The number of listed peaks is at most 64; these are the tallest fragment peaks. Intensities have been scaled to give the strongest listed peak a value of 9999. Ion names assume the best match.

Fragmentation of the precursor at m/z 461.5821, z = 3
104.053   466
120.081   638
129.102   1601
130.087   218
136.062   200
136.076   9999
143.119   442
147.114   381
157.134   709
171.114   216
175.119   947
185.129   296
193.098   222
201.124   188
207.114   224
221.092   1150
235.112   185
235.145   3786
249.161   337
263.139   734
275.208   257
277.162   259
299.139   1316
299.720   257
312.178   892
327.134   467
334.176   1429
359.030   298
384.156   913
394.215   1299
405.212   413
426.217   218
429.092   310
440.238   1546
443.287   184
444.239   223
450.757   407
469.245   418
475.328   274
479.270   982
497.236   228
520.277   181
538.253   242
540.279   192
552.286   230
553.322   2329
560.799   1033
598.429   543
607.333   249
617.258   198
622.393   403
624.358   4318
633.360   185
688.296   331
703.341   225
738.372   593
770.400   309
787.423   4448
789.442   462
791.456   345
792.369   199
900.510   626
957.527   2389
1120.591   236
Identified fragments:
136.076 immonium Y
787.423 y6+
624.358 y5+
235.145 a2+
957.527 y8+
553.322 y4+
440.238 y3+
334.176 int(YGL)
299.139 int(YY-CO)
394.215 y6++
221.092 int(YG)
560.799 y9++
479.270 y8++
175.119 y1+
384.156 int(YYG)
312.178 y2+
263.139 b2+
157.134 int(AL-CO)
900.510 y7+
327.134 int(YY)
143.119 int(GL-CO)
405.212 int(GLYA)
450.757 y7++
770.400 y6-NH3+
185.129 int(AL)
277.162 y4++
607.333 y5-NH3+
1120.591 y9+
552.286 y9-NH3++
193.098 int(YG-CO)
171.114 int(GL)
Top hit: VYYGLYALQHR [secure, 99%]
Backbone bonds with an ion: 9 of 10 | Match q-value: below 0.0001

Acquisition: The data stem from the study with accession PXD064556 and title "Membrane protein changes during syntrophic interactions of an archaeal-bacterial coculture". Species listed for the study: Nitratidesulfovibrio vulgaris str. Hildenborough and Methanococcus maripaludis S2. Sample details: treatment: monoculture; material: whole cells; medium: CCMA medium, anaerobic, 37 °C; time: stationary phase. enzyme=trypsin. For these measurements the instrument was Orbitrap Exploris 480 and fragmentation was done by HCD.